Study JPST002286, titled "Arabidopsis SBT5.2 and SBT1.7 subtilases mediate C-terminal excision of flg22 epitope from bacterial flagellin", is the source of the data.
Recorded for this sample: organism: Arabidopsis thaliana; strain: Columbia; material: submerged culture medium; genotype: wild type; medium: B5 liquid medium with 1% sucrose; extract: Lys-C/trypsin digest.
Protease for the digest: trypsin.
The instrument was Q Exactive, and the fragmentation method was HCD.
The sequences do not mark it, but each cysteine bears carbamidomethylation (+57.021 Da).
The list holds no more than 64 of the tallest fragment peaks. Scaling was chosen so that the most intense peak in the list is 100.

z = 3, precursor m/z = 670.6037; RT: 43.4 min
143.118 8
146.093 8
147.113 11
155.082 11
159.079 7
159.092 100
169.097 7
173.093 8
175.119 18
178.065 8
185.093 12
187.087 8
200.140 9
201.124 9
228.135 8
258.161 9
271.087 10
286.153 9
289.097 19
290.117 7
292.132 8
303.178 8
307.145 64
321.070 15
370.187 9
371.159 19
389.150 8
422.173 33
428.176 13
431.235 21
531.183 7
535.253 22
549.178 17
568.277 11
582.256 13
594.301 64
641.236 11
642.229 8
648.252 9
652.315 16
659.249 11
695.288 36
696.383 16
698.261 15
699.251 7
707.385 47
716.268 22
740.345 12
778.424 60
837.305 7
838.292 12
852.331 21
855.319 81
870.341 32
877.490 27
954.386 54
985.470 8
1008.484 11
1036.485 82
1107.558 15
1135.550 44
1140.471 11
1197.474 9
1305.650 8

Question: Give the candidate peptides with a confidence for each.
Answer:
  QCPSGEGPGWVCCLDCK: very high, 99%

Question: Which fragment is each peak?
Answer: [(147.113, "y1+"), (155.082, "GP internal"), (159.092, "imm W"), (185.093, "PS internal"), (258.161, "WV-CO internal"), (271.087, "b2-H2O+"), (286.153, "WV internal"), (289.097, "b2+"), (290.117, "y2-NH3+"), (307.145, "y2+"), (321.070, "CC internal"), (371.159, "PSGE internal"), (389.150, "CLD internal"), (422.173, "y3+"), (428.176, "PSGEG internal"), (535.253, "y4+"), (549.178, "CCLD internal"), (641.236, "b6-H2O+"), (642.229, "b6-NH3+"), (659.249, "b6+"), (695.288, "y5+"), (698.261, "b7-H2O+"), (699.251, "b7-NH3+"), (716.268, "b7+"), (837.305, "y6-H2O+"), (838.292, "y6-NH3+"), (852.331, "b9-H2O+"), (855.319, "y6+"), (870.341, "b9+"), (954.386, "y7+"), (1140.471, "y8+"), (1197.474, "y9+")]